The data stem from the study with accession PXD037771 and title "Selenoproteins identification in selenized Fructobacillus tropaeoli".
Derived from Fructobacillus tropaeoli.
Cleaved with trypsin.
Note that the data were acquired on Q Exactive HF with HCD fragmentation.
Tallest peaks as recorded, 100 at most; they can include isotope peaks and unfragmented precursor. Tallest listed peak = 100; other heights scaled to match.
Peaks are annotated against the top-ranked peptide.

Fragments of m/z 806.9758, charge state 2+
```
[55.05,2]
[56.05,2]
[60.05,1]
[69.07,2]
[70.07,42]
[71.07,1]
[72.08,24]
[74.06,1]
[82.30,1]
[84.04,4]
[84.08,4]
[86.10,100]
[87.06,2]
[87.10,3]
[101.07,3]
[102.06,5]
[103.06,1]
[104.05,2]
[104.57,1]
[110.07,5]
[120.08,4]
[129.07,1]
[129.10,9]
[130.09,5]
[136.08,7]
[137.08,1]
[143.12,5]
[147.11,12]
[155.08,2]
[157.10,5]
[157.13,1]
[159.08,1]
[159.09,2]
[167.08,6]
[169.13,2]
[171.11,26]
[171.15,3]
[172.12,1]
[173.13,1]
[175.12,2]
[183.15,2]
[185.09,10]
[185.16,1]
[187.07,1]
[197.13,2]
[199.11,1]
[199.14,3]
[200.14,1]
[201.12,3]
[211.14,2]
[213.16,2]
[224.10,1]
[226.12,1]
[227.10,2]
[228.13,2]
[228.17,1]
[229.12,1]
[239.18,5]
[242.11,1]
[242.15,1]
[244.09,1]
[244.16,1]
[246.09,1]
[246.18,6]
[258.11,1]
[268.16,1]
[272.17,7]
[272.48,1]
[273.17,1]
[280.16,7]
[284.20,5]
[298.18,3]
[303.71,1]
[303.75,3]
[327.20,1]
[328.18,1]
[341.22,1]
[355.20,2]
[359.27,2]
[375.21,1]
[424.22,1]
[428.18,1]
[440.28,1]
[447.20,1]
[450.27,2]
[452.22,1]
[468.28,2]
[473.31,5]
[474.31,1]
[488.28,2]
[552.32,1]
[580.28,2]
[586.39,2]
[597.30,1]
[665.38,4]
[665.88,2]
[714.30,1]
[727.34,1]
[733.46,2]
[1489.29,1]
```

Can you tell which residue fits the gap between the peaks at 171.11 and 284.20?
The residue mass of leucine or isoleucine (L/I) is 113.08, which matches the gap of 113.09.

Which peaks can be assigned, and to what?
147.11: y1 | 246.18: y2 | 359.27: y3 | 473.31: y4 | 586.39: y5 | 733.46: y6 | 488.28: y8++ | 665.38: y12++ | 171.11: b2 | 284.20: b3 | 468.28: b5 | 129.10: y1-H2O | 130.09: y1-NH3 | 228.17: y2-H2O | 450.27: b5-H2O | 143.12: a2 | 440.28: a5 | 157.10: internal-PS-CO | 167.08: internal-PS-H2O | 173.13: internal-SL-CO | 183.15: internal-IP-CO | 185.09: internal-PS | 185.16: internal-LV-CO | 200.14: internal-IN-CO | 201.12: internal-SL | 211.14: internal-IP | 213.16: internal-LV | 228.13: internal-IN | 280.16: internal-IPS-H2O | 298.18: internal-IPS | 327.20: internal-NLV | 341.22: internal-INL | 355.20: internal-PSLG | 447.20: internal-GNQF | 597.30: internal-PSLGNQ | 60.05: immonium S | 70.07: immonium P | 72.08: immonium V | 84.04: immonium Q-NH3 | 84.08: immonium K-NH3 | 86.10: immonium L/I | 87.06: immonium N | 101.07: immonium Q | 120.08: immonium F | 71.07: immonium P isotope | 87.10: immonium L/I isotope | 172.12: b2 isotope | 474.31: y4 isotope | 665.88: y12++ isotope

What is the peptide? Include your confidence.
1. VAIPSLGNQFINLVK (confidence 99%)

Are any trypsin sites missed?
No, none.

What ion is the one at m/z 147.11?
Peak m/z 147.11 -> y1: the last residue (K), charge 1+.